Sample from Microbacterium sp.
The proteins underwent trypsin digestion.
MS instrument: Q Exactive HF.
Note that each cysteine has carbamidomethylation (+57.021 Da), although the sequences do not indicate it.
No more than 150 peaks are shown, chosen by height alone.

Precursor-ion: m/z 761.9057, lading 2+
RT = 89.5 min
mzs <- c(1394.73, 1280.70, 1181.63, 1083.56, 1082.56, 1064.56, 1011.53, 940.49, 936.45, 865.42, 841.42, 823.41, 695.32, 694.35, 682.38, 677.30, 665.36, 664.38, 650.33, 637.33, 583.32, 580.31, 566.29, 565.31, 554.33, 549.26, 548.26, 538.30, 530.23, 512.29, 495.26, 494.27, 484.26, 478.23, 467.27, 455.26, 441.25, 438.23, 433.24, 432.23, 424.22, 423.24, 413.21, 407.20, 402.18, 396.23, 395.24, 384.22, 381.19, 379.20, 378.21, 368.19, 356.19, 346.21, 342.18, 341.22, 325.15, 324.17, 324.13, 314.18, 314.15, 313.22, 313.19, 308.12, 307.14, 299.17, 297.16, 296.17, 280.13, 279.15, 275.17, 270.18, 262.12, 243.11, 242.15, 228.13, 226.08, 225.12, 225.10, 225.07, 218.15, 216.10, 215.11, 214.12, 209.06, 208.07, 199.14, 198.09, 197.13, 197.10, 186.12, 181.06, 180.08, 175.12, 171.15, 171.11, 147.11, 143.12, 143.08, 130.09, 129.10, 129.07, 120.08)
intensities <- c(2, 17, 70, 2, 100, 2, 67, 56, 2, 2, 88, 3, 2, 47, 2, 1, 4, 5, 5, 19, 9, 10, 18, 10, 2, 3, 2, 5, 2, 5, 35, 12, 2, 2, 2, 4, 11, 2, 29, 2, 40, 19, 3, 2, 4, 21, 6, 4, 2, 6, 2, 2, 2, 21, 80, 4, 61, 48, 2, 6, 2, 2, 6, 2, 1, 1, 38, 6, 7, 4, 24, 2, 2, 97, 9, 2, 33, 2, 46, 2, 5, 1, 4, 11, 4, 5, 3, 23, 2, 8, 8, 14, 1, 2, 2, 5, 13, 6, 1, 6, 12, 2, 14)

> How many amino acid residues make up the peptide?
Residues: 16.

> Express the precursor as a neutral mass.
Using (m/z − 1.00728) × 2, the mass is 1521.797 Da.

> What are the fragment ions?
mz,ion
147.11,y1 +K
218.15,y2 +A
275.17,y3 +G
346.21,y4 +A
433.24,y5 +S
580.31,y6 +F
637.33,y7 +G
694.35,y8 +G
841.42,y9 +F
940.49,y10 +V
1011.53,y11 +A
1082.56,y12 +A
1181.63,y13 +V
1280.70,y14 +V
1394.73,y15 +N
243.11,b2 +QN
342.18,b3 +V
441.25,b4 +V
512.29,b5 +A
583.32,b6 +A
682.38,b7 +V
129.10,y1-H2O
130.09,y1-NH3
823.41,y9-H2O
1064.56,y12-H2O
225.10,b2-H2O
226.08,b2-NH3
324.17,b3-H2O
325.15,b3-NH3
423.24,b4-H2O
424.22,b4-NH3
494.27,b5-H2O
495.26,b5-NH3
565.31,b6-H2O
566.29,b6-NH3
664.38,b7-H2O
665.36,b7-NH3
215.11,a2
314.18,a3
129.07,internal AG
143.08,internal AA
143.12,internal VA-CO
171.11,internal VA
171.15,internal VV-CO
186.12,internal NV-CO
198.09,internal SAG-H2O
199.14,internal VV
214.12,internal NV
216.10,internal SAG
242.15,internal VAA
262.12,internal FGG
270.18,internal VVA
313.19,internal NVV
341.22,internal VVAA
384.22,internal NVVA
120.08,F immonium

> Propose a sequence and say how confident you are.
QNVVAAVFGGFSAGAK
Estimated confidence: 99%
Alternatives: nothing close

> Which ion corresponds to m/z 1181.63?
You are looking at y13 at m/z 1181.63, which corresponds to the last 13 residues (VAAVFGGFSAGAK), charge 1+.